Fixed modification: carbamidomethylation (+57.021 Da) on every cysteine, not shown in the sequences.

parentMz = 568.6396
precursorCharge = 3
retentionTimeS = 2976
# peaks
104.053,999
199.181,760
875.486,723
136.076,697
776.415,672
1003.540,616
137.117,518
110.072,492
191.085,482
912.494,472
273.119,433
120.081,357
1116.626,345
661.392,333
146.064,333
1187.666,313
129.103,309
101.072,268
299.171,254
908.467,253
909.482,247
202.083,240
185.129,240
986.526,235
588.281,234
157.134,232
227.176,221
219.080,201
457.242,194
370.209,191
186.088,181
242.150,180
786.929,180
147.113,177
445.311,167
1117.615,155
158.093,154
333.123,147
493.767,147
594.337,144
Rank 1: MSNALAIQVDSEGKIK
Match confidence: confident
Other contenders: none
Mods: none | Molecular formula: C72H126N20O25S | Precursor error: +2.7 ppm | From protein: SNW domain-containing protein 1 (SNW1, Q13573) | Protein's organism: Homo sapiens | Measured neutral mass: 1702.897 Da | Stretches of unproven order: A4-L5, S11-E12, G13-I15
Marked peaks: 104.053: Imm-M, 875.486: y8, 776.415: y7, 1003.540: y9, 191.085: a2, 273.119: int(SNA), 1116.626: y10, 661.392: y6, 1187.666: y11, 129.103: y1-H2O, 101.072: Imm-Q, 299.171: int(NAL), 202.083: int(SN), 185.129: int(AL), 986.526: y9-NH3, 588.281: b6, 157.134: int(AL-CO), 219.080: b2, 370.209: int(NALA), 186.088: int(NA), 242.150: int(IQ), 786.929: y15^2+, 147.113: y1, 445.311: y4, 158.093: int(NA-CO), 333.123: b3, 493.767: y9-NH3^2+, 594.337: y11^2+

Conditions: The sample is from Homo sapiens. Conditions of this sample: extract: whole proteome; method: triplex SILAC (light/medium/heavy), basic reversed-phase fractionation, Q Exactive; silac mix: light DMSO, medium lenalidomide 1 uM, heavy lenalidomide 10 uM; fraction: 06. The protease used was trypsin. Fragmented by HCD.